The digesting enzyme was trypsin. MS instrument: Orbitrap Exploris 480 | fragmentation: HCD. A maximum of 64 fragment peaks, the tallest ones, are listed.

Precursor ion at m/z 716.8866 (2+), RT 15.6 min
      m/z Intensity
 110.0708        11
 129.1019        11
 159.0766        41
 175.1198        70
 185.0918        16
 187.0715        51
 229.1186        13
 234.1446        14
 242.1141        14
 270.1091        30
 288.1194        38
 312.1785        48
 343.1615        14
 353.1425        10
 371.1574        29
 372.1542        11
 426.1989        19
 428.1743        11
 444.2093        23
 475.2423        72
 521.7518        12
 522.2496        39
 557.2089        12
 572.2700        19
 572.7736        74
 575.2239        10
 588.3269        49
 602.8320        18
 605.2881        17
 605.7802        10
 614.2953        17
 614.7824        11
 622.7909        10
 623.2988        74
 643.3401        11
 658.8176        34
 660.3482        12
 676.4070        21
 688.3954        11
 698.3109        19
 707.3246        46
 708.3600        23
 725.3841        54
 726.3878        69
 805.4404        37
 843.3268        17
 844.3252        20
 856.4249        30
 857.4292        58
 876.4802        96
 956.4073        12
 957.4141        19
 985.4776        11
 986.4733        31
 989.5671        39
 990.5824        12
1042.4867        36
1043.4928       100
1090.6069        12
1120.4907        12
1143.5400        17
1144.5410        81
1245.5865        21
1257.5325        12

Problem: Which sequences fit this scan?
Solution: LDNTLAESNKLSK (99%)

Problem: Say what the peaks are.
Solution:
y1-H2O	129.1019
b2	229.1186
y2	234.1446
b3	343.1615
b4-H2O	426.1989
b4	444.2093
y11++	602.8320
y12++	660.3482
y6	676.4070
y7	805.4404
y8	876.4802
y9	989.5671
y10	1090.6069
Probable second peptide in the scan: DATTGEMHLYHR (2+), giving y1 175.1198, b2 187.0715, b3 288.1194, y2 312.1785, y3 475.2423, y4 588.3269, y5 725.3841, b8 843.3268, y6 856.4249, y8 1042.4867, y9 1143.5400